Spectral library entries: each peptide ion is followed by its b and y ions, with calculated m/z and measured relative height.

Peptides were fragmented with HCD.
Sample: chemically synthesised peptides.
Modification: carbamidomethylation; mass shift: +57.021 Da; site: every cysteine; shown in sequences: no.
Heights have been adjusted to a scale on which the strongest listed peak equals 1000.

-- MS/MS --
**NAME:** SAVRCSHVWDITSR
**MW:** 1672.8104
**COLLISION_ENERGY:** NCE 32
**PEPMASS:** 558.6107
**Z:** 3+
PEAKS
1) 159.076   40 <b2>
2) 175.119   67 <y1>
3) 262.151   20 <y2>
4) 363.199   85 <y3>
5) 389.198   17 <y6++>
6) 399.687   931 <b7++>
7) 414.246   20 <b4>
8) 438.732   13 <y7++>
9) 449.222   269 <b8++>
10) 476.283   330 <y4>
11) 507.262   25 <y8++>
12) 542.261   47 <b9++>
13) 550.778   7 <y9++>
14) 574.277   38 <b5>
15) 591.310   519 <y5>
16) 599.775   220 <b10++>
17) 630.793   22 <y10++>
18) 656.317   20 <b11++>
19) 661.309   158 <b6>
20) 706.841   12 <b12++>
21) 708.844   20 <y11++>
22) 750.357   29 <b13++>
23) 758.378   57 <y12++>
24) 777.389   1000 <y6>
25) 793.896   14 <y13++>
26) 798.368   414 <b7>
27) 876.457   229 <y7>
28) 897.436   87 <b8>
29) 1013.516   10 <y8>
30) 1260.579   8 <y10>

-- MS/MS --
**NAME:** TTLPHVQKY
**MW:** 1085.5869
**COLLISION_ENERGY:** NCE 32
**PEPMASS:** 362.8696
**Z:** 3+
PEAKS
1) 182.081   525 <y1>
2) 203.103   201 <b2>
3) 310.176   521 <y2>
4) 337.685   709 <y5++>
5) 386.211   1000 <y6++>
6) 438.235   191 <y3>
7) 442.753   59 <y7++>
8) 537.303   357 <y4>
9) 674.362   440 <y5>
10) 771.415   483 <y6>

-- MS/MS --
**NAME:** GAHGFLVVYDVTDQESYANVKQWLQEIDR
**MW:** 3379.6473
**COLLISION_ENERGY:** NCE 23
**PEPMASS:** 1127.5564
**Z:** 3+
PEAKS
1) 175.119   376 <y1>
2) 266.125   661 <b3>
3) 290.146   84 <y2>
4) 323.146   440 <b4>
5) 403.230   150 <y3>
6) 470.215   699 <b5>
7) 532.273   119 <y4>
8) 544.280   29 <y8++>
9) 583.299   961 <b6>
10) 608.328   124 <y9++>
11) 657.862   48 <y10++>
12) 660.331   188 <y5>
13) 682.367   1000 <b7>
14) 714.883   80 <y11++>
15) 750.402   66 <y12++>
16) 773.415   170 <y6>
17) 781.436   740 <b8>
18) 816.389   31 <b15++>
19) 831.934   53 <y13++>
20) 875.450   129 <y14++>
21) 939.971   86 <y15++>
22) 944.499   233 <b9>
23) 959.495   297 <y7>
24) 1004.000   338 <y16++>
25) 1033.976   42 <b19++>
26) 1059.526   179 <b10>
27) 1061.514   143 <y17++>
28) 1083.510   93 <b20++>
29) 1087.553   366 <y8>
30) 1112.037   229 <y18++>
31) 1158.594   146 <b11>
32) 1161.572   319 <y19++>
33) 1211.587   61 <b22++>
34) 1215.648   253 <y9>
35) 1219.085   375 <y20++>
36) 1259.642   48 <b12>
37) 1300.617   800 <y21++>
38) 1314.716   75 <y10>
39) 1350.151   879 <y22++>
40) 1361.169   40 <b24++>
41) 1374.669   126 <b13>
42) 1399.685   725 <y23++>
43) 1428.759   142 <y11>
44) 1456.227   600 <y24++>
45) 1489.720   32 <b26++>
46) 1499.797   103 <y12>
47) 1529.761   180 <y25++>
48) 1558.272   431 <y26++>
49) 1603.775   89 <b28++>
50) 1631.770   35 <b15>
51) 1662.860   30 <y13>
52) 1718.802   29 <b16>
53) 1749.892   74 <y14>
54) 1878.934   24 <y15>
55) 1952.902   24 <b18>

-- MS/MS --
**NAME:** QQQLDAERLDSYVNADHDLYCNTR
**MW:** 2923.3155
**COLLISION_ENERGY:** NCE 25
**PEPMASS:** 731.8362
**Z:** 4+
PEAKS
1) 175.119   29 <y1>
2) 257.124   135 <b2>
3) 385.183   24 <b3>
4) 390.210   27 <y3>
5) 493.221   23 <y12+++>
6) 539.740   140 <y8++>
7) 550.240   53 <y4>
8) 597.254   26 <y9++>
9) 613.294   19 <b5>
10) 632.772   41 <y10++>
11) 689.794   173 <y11++>
12) 700.319   63 <b18+++>
13) 704.657   104 <y17+++>
14) 713.304   93 <y5>
15) 724.344   23 <b12++>
16) 739.328   131 <y12++>
17) 747.671   129 <y18+++>
18) 771.350   500 <y19+++>
19) 809.693   1000 <y20+++>
20) 820.860   55 <y13++>
21) 826.388   48 <y6>
22) 847.387   544 <y21+++>
23) 864.376   111 <y14++>
24) 890.073   542 <y22+++>
25) 921.889   64 <y15++>
26) 932.760   39 <y23+++>
27) 941.415   76 <y7>

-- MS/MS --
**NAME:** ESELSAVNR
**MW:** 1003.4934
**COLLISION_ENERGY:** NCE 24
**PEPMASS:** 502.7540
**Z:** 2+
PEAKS
1) 175.119   25 <y1>
2) 217.082   65 <b2>
3) 273.653   13 <y5++>
4) 289.162   154 <y2>
5) 330.195   32 <y6++>
6) 346.124   122 <b3>
7) 388.230   218 <y3>
8) 394.717   13 <y7++>
9) 438.233   10 <y8++>
10) 459.209   21 <b4>
11) 459.267   377 <y4>
12) 546.299   1000 <y5>
13) 617.278   5 <b6>
14) 659.383   280 <y6>
15) 716.346   2 <b7>
16) 788.426   134 <y7>
17) 875.458   23 <y8>

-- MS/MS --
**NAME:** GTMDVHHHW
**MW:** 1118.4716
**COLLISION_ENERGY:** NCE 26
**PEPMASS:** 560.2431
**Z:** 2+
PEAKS
1) 159.076   212 <b2>
2) 205.097   306 <y1>
3) 290.117   25 <b3>
4) 308.641   23 <y4++>
5) 342.156   638 <y2>
6) 358.175   124 <y5++>
7) 405.144   369 <b4>
8) 415.688   262 <y6++>
9) 458.198   874 <b8++>
10) 479.215   616 <y3>
11) 481.208   1000 <y7++>
12) 504.212   178 <b5>
13) 531.732   268 <y8++>
14) 616.274   709 <y4>
15) 641.271   409 <b6>
16) 715.342   404 <y5>
17) 778.330   467 <b7>
18) 830.369   613 <y6>
19) 915.389   454 <b8>
20) 961.410   410 <y7>

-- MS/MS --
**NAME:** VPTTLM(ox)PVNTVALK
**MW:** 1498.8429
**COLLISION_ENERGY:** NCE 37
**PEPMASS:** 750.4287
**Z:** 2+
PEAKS
1) 147.113   423 <y1>
2) 197.128   456 <b2>
3) 260.197   311 <y2>
4) 298.176   286 <b3>
5) 331.234   360 <y3>
6) 399.224   137 <b4>
7) 421.261   47 <y8++>
8) 430.302   157 <y4>
9) 494.778   84 <y9++>
10) 512.308   120 <b5>
11) 531.350   129 <y5>
12) 551.320   16 <y10++>
13) 645.393   237 <y6>
14) 659.343   232 <b6>
15) 700.895   43 <y13++>
16) 744.461   55 <y7>
17) 756.396   51 <b7>
18) 841.514   1000 <y8>
19) 855.464   68 <b8>
20) 969.507   42 <b9>
21) 988.550   203 <y9>
22) 1070.555   48 <b10>
23) 1101.634   54 <y10>
24) 1202.681   43 <y11>
25) 1303.729   36 <y12>
26) 1400.782   6 <y13>

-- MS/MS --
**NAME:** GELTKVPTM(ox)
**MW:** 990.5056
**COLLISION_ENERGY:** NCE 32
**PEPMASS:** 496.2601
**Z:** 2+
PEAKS
1) 166.053   340 <y1>
2) 187.071   348 <b2>
3) 267.101   120 <y2>
4) 300.155   97 <b3>
5) 364.154   1000 <y3>
6) 401.203   62 <b4>
7) 403.228   11 <y7++>
8) 463.222   146 <y4>
9) 529.298   12 <b5>
10) 591.317   180 <y5>
11) 628.366   100 <b6>
12) 692.365   389 <y6>
13) 805.449   129 <y7>
14) 826.467   14 <b8>